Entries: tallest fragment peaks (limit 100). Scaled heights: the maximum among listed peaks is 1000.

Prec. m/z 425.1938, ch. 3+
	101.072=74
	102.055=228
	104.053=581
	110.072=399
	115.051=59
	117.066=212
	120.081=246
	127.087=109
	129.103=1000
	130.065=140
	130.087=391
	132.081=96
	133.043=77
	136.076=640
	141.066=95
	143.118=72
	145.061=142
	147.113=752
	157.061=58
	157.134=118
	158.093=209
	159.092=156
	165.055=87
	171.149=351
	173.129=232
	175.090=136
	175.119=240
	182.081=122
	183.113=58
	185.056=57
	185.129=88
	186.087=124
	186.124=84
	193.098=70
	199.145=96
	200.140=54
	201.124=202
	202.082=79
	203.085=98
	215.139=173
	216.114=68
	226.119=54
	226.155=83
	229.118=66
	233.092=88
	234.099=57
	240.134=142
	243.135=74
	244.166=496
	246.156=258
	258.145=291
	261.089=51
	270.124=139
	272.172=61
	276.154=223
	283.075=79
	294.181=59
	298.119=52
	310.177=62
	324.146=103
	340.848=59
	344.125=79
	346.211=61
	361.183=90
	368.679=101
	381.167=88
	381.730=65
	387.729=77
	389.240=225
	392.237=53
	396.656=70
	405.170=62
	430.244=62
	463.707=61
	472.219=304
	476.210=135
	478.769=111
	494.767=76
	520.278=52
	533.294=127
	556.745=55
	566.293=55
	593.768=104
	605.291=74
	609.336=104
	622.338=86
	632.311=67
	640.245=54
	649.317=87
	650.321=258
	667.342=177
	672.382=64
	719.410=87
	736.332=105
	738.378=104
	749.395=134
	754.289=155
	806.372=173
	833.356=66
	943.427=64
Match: SGWHGDNMLEK
Probability correct: 0.99
Modifications: none
Elemental formula: C54H80N16O18S
Theoretical neutral mass: 1272.5557 Da
Bonds covered: 9 of 10
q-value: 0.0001
Protein match: Elongation factor 1-alpha (LOC116294151, A0A6P8HMH9)
Position in protein: 202-212
Order taken from the database: G5-D6
Fragment assignments: 102.055 -> imm. E | 104.053 -> imm. M | 110.072 -> imm. H | 117.066 -> a2 | 129.103 -> y1-H2O | 130.087 -> y1-NH3 | 145.061 -> b2 | 147.113 -> y1 | 159.092 -> imm. W | 258.145 -> y2-H2O | 276.154 -> y2 | 381.167 -> GWH internal | 389.240 -> y3 | 463.707 -> y8-NH3++ | 472.219 -> y8++ | 520.278 -> y4 | 556.745 -> y9-NH3++ | 593.768 -> y10++ | 640.245 -> b6 | 754.289 -> b7 | 806.372 -> y7 | 943.427 -> y8

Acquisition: Organism of origin: Actinia fragacea. The sample: extract: SDT buffer protein extract, trypsin digest. Enzyme: trypsin. Mass spectrometer Q Exactive HF, fragmentation HCD.